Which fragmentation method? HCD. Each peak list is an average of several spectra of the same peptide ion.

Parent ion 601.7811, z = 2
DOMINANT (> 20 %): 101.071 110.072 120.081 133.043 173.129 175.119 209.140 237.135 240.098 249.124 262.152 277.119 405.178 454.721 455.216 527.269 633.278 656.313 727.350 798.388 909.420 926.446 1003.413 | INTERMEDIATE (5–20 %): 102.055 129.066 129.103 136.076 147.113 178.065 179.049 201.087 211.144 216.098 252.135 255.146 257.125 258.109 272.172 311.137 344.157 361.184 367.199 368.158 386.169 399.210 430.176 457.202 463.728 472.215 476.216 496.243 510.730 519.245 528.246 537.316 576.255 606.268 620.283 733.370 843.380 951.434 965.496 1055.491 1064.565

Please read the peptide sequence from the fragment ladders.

Since the precursor at m/z 601.7811 has charge 2+, its neutral mass is 1201.548 Da.

y ions: C-terminus first, starting mass water plus a proton (19.018):
y1 175.119: +156.101 = R
y2 262.152: +87.033 = S
y3 399.210: +137.058 = H
y4 527.269: +128.059 = Q
y5 656.313: +129.044 = E
y6 727.350: +71.037 = A
y7 798.388: +71.038 = A
y8 926.446: +128.058 = Q
y9 1055.491: +129.045 = E
The last y ion falls 147.06 short of MH+, which corresponds to F

b ions read from the N-terminal end; the starting point is a proton (1.007):
b2 277.119: +276.112 = a gap that fits E + F (order open)
b3 405.178: +128.059 = Q
b4 476.216: +71.038 = A

The match is FEQAAEQHSR (calculated mass 1201.548 Da).

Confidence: 99%
Annotation: 798.388 -> y7+, 727.350 -> y6+, 120.081 -> Imm-F, 926.446 -> y8+, 249.124 -> a2+, 656.313 -> y5+, 455.216 -> y8-NH3++, 277.119 -> b2+, 454.721 -> y8-H2O++, 175.119 -> y1+, 240.098 -> internal EQ-H2O, 527.269 -> y4+, 101.071 -> Imm-Q, 405.178 -> b3+, 909.420 -> y8-NH3+, 262.152 -> y2+, 110.072 -> Imm-H, 399.210 -> y3+, 258.109 -> internal EQ, 463.728 -> y8++, 519.245 -> y9-H2O++, 1055.491 -> y9+, 201.087 -> internal AE, 476.216 -> b4+, 528.246 -> y9++, 102.055 -> Imm-E